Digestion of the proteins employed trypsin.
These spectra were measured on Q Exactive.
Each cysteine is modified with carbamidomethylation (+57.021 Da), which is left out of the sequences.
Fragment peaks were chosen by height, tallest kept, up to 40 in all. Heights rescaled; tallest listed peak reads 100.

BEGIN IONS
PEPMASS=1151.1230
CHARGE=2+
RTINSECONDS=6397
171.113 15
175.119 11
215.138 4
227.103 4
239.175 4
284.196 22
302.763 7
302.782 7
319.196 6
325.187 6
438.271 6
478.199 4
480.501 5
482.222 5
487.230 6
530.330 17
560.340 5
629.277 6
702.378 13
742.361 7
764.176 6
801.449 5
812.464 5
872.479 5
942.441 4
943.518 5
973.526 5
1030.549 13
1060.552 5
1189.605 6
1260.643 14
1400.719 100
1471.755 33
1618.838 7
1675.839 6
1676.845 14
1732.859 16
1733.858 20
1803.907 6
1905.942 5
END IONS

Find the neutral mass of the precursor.
Subtract 1.00728 from the m/z and multiply the result by 2: 2300.231 Da.

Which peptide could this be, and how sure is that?
  VALLTAGGFAPCLSAAVGDLIER | 99%

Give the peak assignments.
171.113: b2+, 175.119: y1+, 215.138: int(LT), 284.196: b3+, 530.330: y4+, 702.378: y6+, 801.449: y7+, 812.464: b9-H2O+, 872.479: y8+, 943.518: y9+, 1030.549: y10+, 1400.719: y13+, 1471.755: y14+, 1618.838: y15+, 1675.839: y16+, 1732.859: y17+, 1733.858: y17+ isotope, 1803.907: y18+